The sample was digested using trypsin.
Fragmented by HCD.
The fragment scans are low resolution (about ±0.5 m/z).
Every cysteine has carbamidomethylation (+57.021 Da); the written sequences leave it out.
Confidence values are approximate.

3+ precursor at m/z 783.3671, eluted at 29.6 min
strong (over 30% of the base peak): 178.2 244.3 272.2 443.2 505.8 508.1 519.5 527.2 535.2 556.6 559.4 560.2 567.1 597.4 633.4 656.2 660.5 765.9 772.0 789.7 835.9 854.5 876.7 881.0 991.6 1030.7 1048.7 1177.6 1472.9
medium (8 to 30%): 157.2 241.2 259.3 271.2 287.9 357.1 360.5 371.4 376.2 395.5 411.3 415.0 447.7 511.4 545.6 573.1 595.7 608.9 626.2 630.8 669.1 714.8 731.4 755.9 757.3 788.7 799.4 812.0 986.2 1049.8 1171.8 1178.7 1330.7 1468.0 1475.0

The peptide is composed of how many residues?
It contains 22 residues.

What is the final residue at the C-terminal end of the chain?
Arginine [R].

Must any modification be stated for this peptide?
No reportable modification.

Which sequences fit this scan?
AQAKPTQETSEEGDSETSTVPR (confidence 99%)

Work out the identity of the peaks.
157.2 (y1-H2O), 271.2 (b3), 272.2 (y2), 371.4 (y3), 395.5 (y7 2+), 559.4 (y5), 597.4 (b6), 660.5 (y6), 789.7 (y7), 854.5 (b8), 876.7 (y16 2+ or y8), 991.6 (y9), 1048.7 (y10), 1049.8 (y10 iso1), 1171.8 (b11), 1177.6 (y11), 1178.7 (y11 iso1)

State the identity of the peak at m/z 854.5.
m/z 854.5 is b8: the first 8 residues (AQAKPTQE), charge 1+.

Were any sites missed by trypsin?
No.

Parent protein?
Uncharacterized protein (DR_A0369, Q9RYE9), residues 320 to 341.